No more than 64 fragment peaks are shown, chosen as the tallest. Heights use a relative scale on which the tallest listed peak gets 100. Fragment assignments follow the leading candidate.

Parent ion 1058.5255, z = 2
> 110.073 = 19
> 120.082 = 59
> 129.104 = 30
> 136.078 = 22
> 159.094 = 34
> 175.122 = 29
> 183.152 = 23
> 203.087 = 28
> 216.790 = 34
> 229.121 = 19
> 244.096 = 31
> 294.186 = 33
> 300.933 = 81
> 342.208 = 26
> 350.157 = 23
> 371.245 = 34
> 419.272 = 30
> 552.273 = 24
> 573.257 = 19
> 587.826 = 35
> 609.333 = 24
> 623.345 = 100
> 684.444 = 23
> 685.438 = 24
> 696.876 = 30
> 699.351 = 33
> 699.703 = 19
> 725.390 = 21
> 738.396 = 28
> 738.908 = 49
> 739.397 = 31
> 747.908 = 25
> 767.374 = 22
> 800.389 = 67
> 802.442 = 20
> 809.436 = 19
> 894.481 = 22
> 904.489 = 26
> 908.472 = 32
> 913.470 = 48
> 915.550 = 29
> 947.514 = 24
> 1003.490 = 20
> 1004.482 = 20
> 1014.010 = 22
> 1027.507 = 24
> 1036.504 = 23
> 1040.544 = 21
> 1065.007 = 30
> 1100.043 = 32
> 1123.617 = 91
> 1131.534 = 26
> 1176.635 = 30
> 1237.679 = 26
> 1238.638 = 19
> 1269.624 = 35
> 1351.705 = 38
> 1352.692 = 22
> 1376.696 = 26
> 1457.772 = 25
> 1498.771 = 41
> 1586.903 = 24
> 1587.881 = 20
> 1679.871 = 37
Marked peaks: 294.186 -> y2 +FK, 552.273 -> y4 +EE, 699.351 -> y5 +F, 800.389 -> y6 +T, 913.470 -> y7 +L, 1123.617 -> y9 +PI, 1237.679 -> y10 +N, 1351.705 -> y11 +N, 1498.771 -> y12 +F, 908.472 -> y15^2 +GPY, 129.104 -> y1-H2O, 120.082 -> imm F, 136.078 -> imm Y, 159.094 -> imm W
Shortlist:
1. WNGPYFNNPILTFEEFK	fairly high, 90%
Molecular formula: C103H138N22O27; Calculated monoisotopic mass: 2115.0102 Da; Mass error: +12.4 ppm; Protein: GNAT family protein (RAK27_13740, A0AAW9K1G6); Taxon: Carnobacterium maltaromaticum; Observed mass: 2115.036 Da; Order not fixed by the main ion series: W1-N2, G3-Y5, P9-I10, F16-K17

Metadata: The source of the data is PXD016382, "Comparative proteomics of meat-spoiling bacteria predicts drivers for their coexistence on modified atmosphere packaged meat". The sample was digested using trypsin. Instrument: Q Exactive HF-X; fragmentation: HCD.